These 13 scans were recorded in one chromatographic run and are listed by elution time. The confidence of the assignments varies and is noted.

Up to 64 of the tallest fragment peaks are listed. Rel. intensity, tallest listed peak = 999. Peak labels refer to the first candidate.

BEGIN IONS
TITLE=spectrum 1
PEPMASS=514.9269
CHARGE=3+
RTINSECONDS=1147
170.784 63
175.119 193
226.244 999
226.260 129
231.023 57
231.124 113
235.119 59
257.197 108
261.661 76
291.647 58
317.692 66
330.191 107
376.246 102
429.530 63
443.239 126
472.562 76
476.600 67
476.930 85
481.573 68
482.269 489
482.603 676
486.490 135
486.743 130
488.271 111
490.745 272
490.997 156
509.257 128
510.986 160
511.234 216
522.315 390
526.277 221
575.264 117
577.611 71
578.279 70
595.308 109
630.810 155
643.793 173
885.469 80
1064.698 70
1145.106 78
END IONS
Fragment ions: 175.119 y1 +R | 522.315 y4 +PLH | 261.661 y4^2 | 330.191 y5^2 +H | 885.469 y7 +PE | 443.239 y7^2 | 575.264 y9^2 +PS(ph) | 643.793 y10^2 +H | 429.530 y10^3 | 257.197 b2 +KK | 511.234 b8^2 | 526.277 y9-H3PO4^2 | 376.246 b3-H2O | 482.269 parent-H3PO4^3 | 509.257 parent-NH3^3 | 482.603 parent-H3PO4^3+i
Top hit: KKHPS(ph)PEHPLHR (confidence 99%)
Precursor error: -1.8 ppm
Share of listed intensity explained: 49%
Order not shown by the fragments: P4-S5, P6-E7, P9-H11

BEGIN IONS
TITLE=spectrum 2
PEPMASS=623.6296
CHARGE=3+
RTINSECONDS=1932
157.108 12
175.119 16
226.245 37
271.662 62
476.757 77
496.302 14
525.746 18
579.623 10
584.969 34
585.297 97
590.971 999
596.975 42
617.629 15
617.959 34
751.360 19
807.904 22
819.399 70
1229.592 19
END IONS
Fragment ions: 175.119 y1 +R | 271.662 y4^2 +PNR | 525.746 y8^2 | 819.399 b7 | 157.108 y1-H2O | 476.757 y8-H3PO4^2 | 751.360 y13-H3PO4^2 | 807.904 y14-H3PO4^2 | 1229.592 b11-H3PO4 | 590.971 parent-H3PO4^3 | 617.629 parent-H2O^3 | 617.959 parent-NH3^3
Top hit: RLPYSSDVNQS(ph)PNRR (confidence 90%)
Precursor error: -1.1 ppm
Share of listed intensity explained: 85%
Order not shown by the fragments: R1-D7, V8-S11, P12-R14

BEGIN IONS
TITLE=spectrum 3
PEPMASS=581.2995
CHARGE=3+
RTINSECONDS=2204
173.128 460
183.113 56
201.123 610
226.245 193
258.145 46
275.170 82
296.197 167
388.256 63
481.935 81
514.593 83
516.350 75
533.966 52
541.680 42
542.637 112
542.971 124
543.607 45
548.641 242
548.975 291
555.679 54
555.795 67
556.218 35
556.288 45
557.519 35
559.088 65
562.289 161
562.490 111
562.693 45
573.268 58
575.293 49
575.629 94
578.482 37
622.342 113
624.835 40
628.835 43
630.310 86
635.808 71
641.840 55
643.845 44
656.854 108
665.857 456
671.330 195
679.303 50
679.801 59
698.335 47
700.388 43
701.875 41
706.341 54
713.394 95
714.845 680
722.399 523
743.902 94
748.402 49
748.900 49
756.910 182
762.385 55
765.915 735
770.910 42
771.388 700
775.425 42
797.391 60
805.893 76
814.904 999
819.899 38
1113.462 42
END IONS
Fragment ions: 275.170 y2 +QK | 388.256 y3 +L | 516.350 y4 +K | 635.808 y10^2 | 671.330 y11^2 +A | 714.845 y12^2 +S | 771.388 y13^2 +L | 514.593 y13^3 | 814.904 y14^2 +S | 543.607 y14^3 | 201.123 b2 +IS | 258.145 y2-NH3 | 622.342 y11-H3PO4^2 | 665.857 y12-H3PO4^2 | 722.399 y13-H3PO4^2 | 762.385 y13-H2O^2 | 765.915 y14-H3PO4^2 | 805.893 y14-H2O^2 | 183.113 b2-H2O | 296.197 b3-H2O | 628.835 b12-H3PO4^2 | 173.128 a2 | 548.641 parent-H3PO4^3 | 575.293 parent-H2O^3 | 575.629 parent-NH3^3 | 548.975 parent-H3PO4^3+i
Top hit: ISLSANRTS(ph)TDKLQK (confidence 40%) / ISLSANRTST(ph)DKLQK (confidence 40%) / ISLSANRT(ph)STDKLQK (confidence 15%)
Same sequence; the site is what is uncertain.

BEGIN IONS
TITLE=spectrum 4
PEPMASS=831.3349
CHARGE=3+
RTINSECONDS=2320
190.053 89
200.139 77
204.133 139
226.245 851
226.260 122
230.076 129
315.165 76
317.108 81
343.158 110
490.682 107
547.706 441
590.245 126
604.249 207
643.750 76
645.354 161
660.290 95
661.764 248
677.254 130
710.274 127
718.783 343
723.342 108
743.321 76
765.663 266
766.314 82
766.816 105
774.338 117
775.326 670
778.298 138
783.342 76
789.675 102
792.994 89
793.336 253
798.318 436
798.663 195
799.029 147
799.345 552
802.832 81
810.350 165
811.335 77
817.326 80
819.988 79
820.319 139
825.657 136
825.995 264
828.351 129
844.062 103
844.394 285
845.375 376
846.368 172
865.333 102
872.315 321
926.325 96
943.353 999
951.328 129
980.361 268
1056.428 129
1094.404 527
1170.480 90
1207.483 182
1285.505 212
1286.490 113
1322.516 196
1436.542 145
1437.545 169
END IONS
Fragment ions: 204.133 y2 +GK | 872.315 y8 | 943.353 y9 +A | 1056.428 y10 +I | 1170.480 y11 +N | 1285.505 y12 +D | 677.254 b5 | 778.298 b6 +T | 865.333 b7 +S | 980.361 b8 +D | 490.682 b8^2 | 1094.404 b9 +N | 547.706 b9^2 | 1207.483 b10 +I | 604.249 b10^2 | 1322.516 b11 +D | 661.764 b11^2 | 1436.542 b12 +N | 718.783 b12^2 | 775.326 b13^2 +I | 315.165 y3-H2O | 660.290 y7-H3PO4 | 774.338 y8-H3PO4 | 845.375 y9-H3PO4 | 926.325 y9-NH3 | 710.274 b12-NH3^2 | 766.314 b13-H2O^2 | 766.816 b13-NH3^2 | 798.663 parent-H3PO4^3 | 825.657 parent-NH3^3 | 230.076 int(DN) | 317.108 int(SDN) | 343.158 int(DNI) | 825.995 parent-NH3^3+i | 1437.545 b12+i
Top hit: M(ox)DREETSDNIDNIANNS(ph)GSEGK (confidence 60%) / M(ox)DREETSDNIDNIANNSGS(ph)EGK (confidence 40%)
Same sequence; the site is what is uncertain.
Source protein: AT-hook motif nuclear-localized protein 24 (AHL24, O49662)

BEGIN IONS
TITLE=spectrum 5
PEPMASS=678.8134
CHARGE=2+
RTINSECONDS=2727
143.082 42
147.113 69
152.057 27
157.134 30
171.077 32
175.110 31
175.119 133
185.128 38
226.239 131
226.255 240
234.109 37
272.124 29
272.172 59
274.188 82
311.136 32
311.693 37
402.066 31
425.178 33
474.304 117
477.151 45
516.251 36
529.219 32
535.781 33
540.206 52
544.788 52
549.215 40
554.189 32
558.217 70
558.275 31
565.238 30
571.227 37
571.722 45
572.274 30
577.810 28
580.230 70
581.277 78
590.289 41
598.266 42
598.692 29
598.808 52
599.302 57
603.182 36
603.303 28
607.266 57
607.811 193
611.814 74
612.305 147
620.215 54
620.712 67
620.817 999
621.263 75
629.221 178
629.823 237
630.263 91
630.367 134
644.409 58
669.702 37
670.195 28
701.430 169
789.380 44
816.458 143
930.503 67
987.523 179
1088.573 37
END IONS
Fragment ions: 175.119 y1 +R | 274.188 y2 +V | 474.304 y4 +TV | 644.409 y6 +GI | 701.430 y7 +G | 816.458 y8 +D | 930.503 y9 +N | 987.523 y10 +G | 1088.573 y11 +T | 544.788 y11^2 | 535.781 y11-H2O^2 | 171.077 b2-H3PO4 | 272.124 b3-H3PO4 | 558.217 b6-H3PO4 | 629.823 parent-H3PO4^2
Top hit: S(ph)TTGNDGGITVVR (confidence 75%) / ST(ph)TGNDGGITVVR (confidence 25%)
Same sequence; the site is what is uncertain.

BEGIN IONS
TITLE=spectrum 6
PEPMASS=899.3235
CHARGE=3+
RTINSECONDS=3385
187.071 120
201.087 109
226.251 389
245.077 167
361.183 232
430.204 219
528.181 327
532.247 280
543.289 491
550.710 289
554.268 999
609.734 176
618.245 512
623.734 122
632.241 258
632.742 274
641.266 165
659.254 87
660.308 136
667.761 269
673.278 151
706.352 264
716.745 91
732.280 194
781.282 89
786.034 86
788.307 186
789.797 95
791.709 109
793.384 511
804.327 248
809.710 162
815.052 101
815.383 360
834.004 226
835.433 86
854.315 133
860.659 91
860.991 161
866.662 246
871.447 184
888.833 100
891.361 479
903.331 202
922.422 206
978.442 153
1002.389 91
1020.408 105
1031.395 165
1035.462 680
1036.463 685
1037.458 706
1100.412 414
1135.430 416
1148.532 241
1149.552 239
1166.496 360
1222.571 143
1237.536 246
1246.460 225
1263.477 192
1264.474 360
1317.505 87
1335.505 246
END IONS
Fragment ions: 361.183 y3 +GER | 528.181 y4 +S(ph) | 641.266 y5 +L | 804.327 y6 +Y | 891.361 y7 +S | 1020.408 y8 +E | 1135.430 y9 +D | 1264.474 y10 +E | 632.742 y10^2 | 1335.505 y11 +A | 187.071 b2 +DA | 673.278 b6 | 788.307 b7 +D | 903.331 b8 +D | 1031.395 b9 +Q | 716.745 b12^2 +S(ph)YA | 430.204 y4-H3PO4 | 543.289 y5-H3PO4 | 706.352 y6-H3PO4 | 793.384 y7-H3PO4 | 922.422 y8-H3PO4 | 1002.389 y8-H2O | 1037.458 y9-H3PO4 | 1166.496 y10-H3PO4 | 1246.460 y10-H2O | 623.734 y10-H2O^2 | 1237.536 y11-H3PO4 | 1317.505 y11-H2O | 659.254 y11-H2O^2 | 1100.412 b10-H3PO4 | 550.710 b10-H3PO4^2 | 1263.477 b11-H3PO4 | 632.241 b11-H3PO4^2 | 667.761 b12-H3PO4^2 | 732.280 b13-H3PO4^2 | 789.797 b14-H3PO4^2 | 854.315 b15-H3PO4^2 | 866.662 parent-H3PO4^3 | 201.087 int(AE) | 245.077 int(DE)
Top hit: DANKDEDDQS(ph)YAEDESYLS(ph)GER (confidence 99%)
Precursor error: +0.1 ppm
Share of listed intensity explained: 60%
Order not shown by the fragments: D1-A2, N3-E6, S10-Y11, G20-R22

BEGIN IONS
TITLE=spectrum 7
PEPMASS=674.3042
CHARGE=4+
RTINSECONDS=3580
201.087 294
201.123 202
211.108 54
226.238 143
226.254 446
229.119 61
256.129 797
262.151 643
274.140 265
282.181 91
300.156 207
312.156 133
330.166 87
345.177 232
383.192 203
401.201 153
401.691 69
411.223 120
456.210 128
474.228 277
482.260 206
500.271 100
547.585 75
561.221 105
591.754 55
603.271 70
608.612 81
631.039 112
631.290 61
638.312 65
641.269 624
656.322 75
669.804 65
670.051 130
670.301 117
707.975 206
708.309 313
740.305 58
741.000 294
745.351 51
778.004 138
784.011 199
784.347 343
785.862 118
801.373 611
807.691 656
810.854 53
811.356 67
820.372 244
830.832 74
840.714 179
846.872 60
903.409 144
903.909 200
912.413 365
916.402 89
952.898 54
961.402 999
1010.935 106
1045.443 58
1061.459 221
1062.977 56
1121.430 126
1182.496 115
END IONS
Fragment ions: 262.151 y2 +SR | 603.271 y5 +EPD | 801.373 y7 +PT | 916.402 y8 +D | 1045.443 y9 +E | 1182.496 y10 +H | 591.754 y10^2 | 785.862 y13^2 +PYK | 961.402 y16^2 +PSS(ph) | 641.269 y16^3 | 1010.935 y17^2 +V | 1061.459 y18^2 +T | 707.975 y18^3 | 784.011 y20^3 +EV | 807.691 y21^3 +A | 274.140 b3 +SSV | 345.177 b4 +A | 741.000 b20^3 | 784.347 y7-NH3 | 820.372 y14-H3PO4^2 | 912.413 y16-H3PO4^2 | 256.129 b3-H2O | 456.210 b5-H2O | 656.322 b7-H2O | 669.804 parent-H2O^4 | 670.051 parent-NH3^4 | 201.087 int(AE) | 201.123 int(VT) | 211.108 int(EV-H2O) | 229.119 int(EV) | 300.156 int(VAE) | 312.156 int(EVT-H2O) | 330.166 int(EVT) | 401.201 int(AEVT) | 740.305 int(PSS(ph)PYK) | 670.301 parent-NH3^4+i | 708.309 y18^3+i
Top hit: SSVAEVTVPSS(ph)PYKHEDPTEPDSR (confidence 95%)
Precursor error: +0.7 ppm
Share of listed intensity explained: 74%
Order not shown by the fragments: S1-V3, E5-V6, P9-S11, P12-K14, P18-T19, P21-D22, S23-R24

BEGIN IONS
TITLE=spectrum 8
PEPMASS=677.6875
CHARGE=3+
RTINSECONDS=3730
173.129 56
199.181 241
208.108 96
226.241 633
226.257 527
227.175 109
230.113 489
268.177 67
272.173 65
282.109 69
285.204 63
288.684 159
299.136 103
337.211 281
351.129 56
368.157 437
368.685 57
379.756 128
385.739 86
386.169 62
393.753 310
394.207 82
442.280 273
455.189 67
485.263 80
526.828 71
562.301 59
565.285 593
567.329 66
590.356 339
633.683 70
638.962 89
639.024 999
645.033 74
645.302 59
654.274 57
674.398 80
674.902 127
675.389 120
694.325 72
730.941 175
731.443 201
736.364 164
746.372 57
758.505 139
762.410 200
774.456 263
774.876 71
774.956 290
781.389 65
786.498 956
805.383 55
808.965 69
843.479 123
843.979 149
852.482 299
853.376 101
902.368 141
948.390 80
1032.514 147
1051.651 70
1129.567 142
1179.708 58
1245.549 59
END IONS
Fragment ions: 230.113 y2 +PN | 1245.549 y12 | 285.204 b2 +KR | 288.684 b5^2 +PPP | 337.211 b6^2 +P | 786.498 b7 +L | 393.753 b7^2 | 442.280 b8^2 +P | 1179.708 b11 +PAQ | 590.356 b11^2 | 674.398 b13^2 +PA | 730.941 b14^2 +I | 774.456 b15^2 +S | 299.136 y3-H3PO4 | 386.169 y4-H3PO4 | 268.177 b2-NH3 | 808.965 b16-H2O^2 | 852.482 b17-H3PO4^2 | 758.505 a7 | 645.033 parent-H3PO4^3 | 394.207 int(PPAQ) | 562.301 int(PPAQPA) | 674.902 b13^2+i | 731.443 b14^2+i | 774.956 b15^2+i
Top hit: KRPPPPLPPAQPAISSS(ph)PN (confidence 60%) / KRPPPPLPPAQPAISS(ph)SPN (confidence 35%)
Same sequence; the site is what is uncertain.

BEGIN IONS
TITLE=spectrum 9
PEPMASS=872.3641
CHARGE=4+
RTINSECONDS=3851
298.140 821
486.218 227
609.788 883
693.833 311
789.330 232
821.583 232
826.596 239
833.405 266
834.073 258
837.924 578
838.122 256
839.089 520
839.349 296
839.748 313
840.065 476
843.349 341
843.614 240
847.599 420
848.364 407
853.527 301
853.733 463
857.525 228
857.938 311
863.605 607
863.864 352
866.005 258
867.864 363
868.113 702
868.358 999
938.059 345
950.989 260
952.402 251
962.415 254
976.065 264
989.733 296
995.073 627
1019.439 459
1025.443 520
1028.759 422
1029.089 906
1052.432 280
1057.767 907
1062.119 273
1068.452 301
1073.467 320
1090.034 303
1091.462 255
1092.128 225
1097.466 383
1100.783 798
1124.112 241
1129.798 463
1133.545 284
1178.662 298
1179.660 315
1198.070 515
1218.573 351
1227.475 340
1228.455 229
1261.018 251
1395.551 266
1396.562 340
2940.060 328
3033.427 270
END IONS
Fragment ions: 938.059 y23^3 | 976.065 y24^3 +N | 995.073 y25^3 +G | 1028.759 y26^3 +T | 1057.767 y27^3 +S | 1100.783 y28^3 +E | 1129.798 y29^3 +S | 847.599 y29^4 | 298.140 b3-H2O | 486.218 b5-H2O | 867.864 parent-H2O^4 | 868.113 parent-NH3^4 | 868.358 parent-NH3^4+i | 1029.089 y26^3+i
Top hit: VSESTGNY(ph)EEDMEIHEVHVNDAETSSQNQK (confidence 20%) / VSESTGNYEEDMEIHEVHVNDAETS(ph)SQNQK (confidence 15%) / VSESTGNYEEDMEIHEVHVNDAET(ph)SSQNQK (confidence 10%) / VSESTGNYEEDMEIHEVHVNDAETSS(ph)QNQK (confidence 10%)
Same sequence; the site is what is uncertain.

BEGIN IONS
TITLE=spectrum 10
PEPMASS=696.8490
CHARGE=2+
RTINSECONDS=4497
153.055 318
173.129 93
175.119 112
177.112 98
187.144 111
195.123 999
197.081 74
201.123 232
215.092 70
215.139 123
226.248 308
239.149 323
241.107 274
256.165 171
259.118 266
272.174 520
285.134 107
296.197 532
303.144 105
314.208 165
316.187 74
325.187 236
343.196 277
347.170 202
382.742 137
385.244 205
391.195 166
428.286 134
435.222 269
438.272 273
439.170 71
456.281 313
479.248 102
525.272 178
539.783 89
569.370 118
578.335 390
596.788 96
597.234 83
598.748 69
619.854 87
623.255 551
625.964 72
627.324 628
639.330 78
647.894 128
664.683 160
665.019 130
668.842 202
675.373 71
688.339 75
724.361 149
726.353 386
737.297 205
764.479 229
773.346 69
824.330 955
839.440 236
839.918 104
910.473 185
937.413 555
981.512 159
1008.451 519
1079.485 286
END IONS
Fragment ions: 175.119 y1 +R | 272.174 y2 +P | 439.170 y3 +S(ph) | 623.255 y5 +PS | 737.297 y6 +N | 824.330 y7 +S | 937.413 y8 +I | 1008.451 y9 +A | 1079.485 y10 +A | 596.788 y11^2 +L | 201.123 b2 +LS | 314.208 b3 +L | 385.244 b4 +A | 456.281 b5 +A | 569.370 b6 +I | 726.353 y7-H3PO4 | 839.440 y8-H3PO4 | 910.473 y9-H3PO4 | 981.512 y10-H3PO4 | 296.197 b3-H2O | 438.272 b5-H2O | 173.129 a2 | 428.286 a5 | 688.339 parent-NH3^2 | 256.165 int(LAA) | 343.196 int(SLAA)
Top hit: LSLAAISNPSS(ph)PR (confidence 98%)
Precursor error: +1.8 ppm
Share of listed intensity explained: 50%
Order not shown by the fragments: L1-S2, P9-S10

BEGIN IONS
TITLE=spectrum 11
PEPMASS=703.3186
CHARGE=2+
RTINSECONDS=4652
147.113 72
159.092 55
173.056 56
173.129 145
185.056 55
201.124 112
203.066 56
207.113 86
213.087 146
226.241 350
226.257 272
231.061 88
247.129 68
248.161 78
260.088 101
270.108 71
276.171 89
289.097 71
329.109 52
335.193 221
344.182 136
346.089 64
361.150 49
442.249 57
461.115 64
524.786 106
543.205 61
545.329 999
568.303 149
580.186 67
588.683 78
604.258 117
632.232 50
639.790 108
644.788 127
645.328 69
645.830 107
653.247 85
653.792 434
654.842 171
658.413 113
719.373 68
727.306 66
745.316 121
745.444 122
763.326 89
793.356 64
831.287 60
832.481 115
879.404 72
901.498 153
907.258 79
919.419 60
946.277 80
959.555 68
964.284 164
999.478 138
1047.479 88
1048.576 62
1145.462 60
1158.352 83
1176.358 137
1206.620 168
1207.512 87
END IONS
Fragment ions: 147.113 y1 +K | 248.161 y2 +T | 335.193 y3 +S | 545.329 y5 +PL | 658.413 y6 +I | 745.444 y7 +S | 832.481 y8 +S | 999.478 y9 +S(ph) | 173.056 b2 +GD | 260.088 b3 +S | 901.498 y9-H3PO4 | 1048.576 y10-H3PO4 | 524.786 y10-H3PO4^2 | 568.303 y11-H3PO4^2 | 763.326 b8-H3PO4
Top hit: GDSFS(ph)SSIPLSTK (confidence 95%)
Precursor error: +3.7 ppm
Share of listed intensity explained: 34%
Order not shown by the fragments: G1-D2, P9-L10

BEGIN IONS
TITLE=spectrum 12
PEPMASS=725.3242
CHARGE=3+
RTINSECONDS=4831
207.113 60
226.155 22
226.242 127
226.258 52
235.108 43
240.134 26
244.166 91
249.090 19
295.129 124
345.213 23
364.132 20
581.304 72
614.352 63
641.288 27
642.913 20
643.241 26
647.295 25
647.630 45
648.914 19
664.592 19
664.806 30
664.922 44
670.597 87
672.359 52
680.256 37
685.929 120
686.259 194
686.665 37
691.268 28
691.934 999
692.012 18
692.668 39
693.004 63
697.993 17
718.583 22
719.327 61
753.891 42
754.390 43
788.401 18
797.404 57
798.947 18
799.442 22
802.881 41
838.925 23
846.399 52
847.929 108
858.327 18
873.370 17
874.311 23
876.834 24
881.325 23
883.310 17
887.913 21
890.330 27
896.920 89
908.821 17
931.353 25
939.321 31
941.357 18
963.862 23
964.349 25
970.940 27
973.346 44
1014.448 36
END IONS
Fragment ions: 244.166 y2 +PK | 345.213 y3 +T | 614.352 y6 +PTA | 581.304 y10^2 | 664.806 y11^2 +S(ph) | 802.881 y13^2 +YI | 846.399 y14^2 +S | 896.920 y15^2 +T | 647.295 y16^3 +M(ox) | 235.108 b2 +FS | 226.155 y2-H2O | 672.359 y12-H3PO4^2 | 753.891 y13-H3PO4^2 | 797.404 y14-H3PO4^2 | 847.929 y15-H3PO4^2 | 887.913 y15-H2O^2 | 364.132 b3-H2O | 207.113 a2 | 692.668 parent-H3PO4^3 | 719.327 parent-H2O^3 | 647.630 y16^3+i | 693.004 parent-H3PO4^3+i | 754.390 y13-H3PO4^2+i
Top hit: FSM(ox)TSYIS(ph)PRLT(ph)PTATPK (confidence 98%)
Precursor error: -2.8 ppm
Share of listed intensity explained: 31%
Source protein: (thale cress) hypothetical protein (At1g16520, A0A178W1A5)
Order not shown by the fragments: F1-S2, Y6-I7, P9-T12, P13-A15, P17-K18

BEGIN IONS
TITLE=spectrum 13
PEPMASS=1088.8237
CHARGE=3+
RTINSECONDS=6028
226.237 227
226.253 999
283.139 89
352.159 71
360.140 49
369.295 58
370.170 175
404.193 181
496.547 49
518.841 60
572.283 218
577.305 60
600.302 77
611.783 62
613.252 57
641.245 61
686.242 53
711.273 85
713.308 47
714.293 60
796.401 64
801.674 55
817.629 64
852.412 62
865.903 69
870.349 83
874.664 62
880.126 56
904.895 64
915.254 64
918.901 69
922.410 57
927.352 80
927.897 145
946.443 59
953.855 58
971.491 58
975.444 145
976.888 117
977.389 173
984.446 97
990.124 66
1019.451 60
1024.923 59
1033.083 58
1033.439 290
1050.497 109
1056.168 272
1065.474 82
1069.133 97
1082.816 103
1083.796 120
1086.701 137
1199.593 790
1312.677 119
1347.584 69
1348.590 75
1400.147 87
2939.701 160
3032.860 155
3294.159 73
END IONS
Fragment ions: 404.193 y3 +PC(cam)K | 572.283 y5 +PA | 971.491 y9 | 1199.593 y11 +PM | 600.302 y11^2 | 1312.677 y12 +I | 283.139 b4 | 370.170 b5 +S | 870.349 b17^2 | 927.352 b18^2 +N | 976.888 b19^2 +V | 1033.439 b20^2 +I | 796.401 y7-NH3 | 352.159 b5-H2O | 927.897 b19-H3PO4^2 | 984.446 b20-H3PO4^2 | 1024.923 b20-NH3^2 | 1056.168 parent-H3PO4^3 | 1082.816 parent-H2O^3 | 977.389 b19^2+i
Top hit: APGGSPTYS(ph)TGSSAHWDNVIPMGTLQPAPC(cam)K (confidence 25%) / APGGSPTYSTGSS(ph)AHWDNVIPMGTLQPAPC(cam)K (confidence 20%) / APGGSPTYSTGS(ph)SAHWDNVIPMGTLQPAPC(cam)K (confidence 20%) / APGGSPTYST(ph)GSSAHWDNVIPMGTLQPAPC(cam)K (confidence 10%)
Same sequence; the site is what is uncertain.

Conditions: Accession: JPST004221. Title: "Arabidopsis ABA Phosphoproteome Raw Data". This one is from Arabidopsis thaliana. Experimental condition: strain: Col-0; genotype: wild type; material: root; treatment: abscisic acid (ABA); dose: 50 µM; time: 0 min; extract: phosphopeptide enrichment (HAMMOC). Proteins were digested with trypsin. Tandem mass spectra were obtained on Q Exactive by means of HCD fragmentation.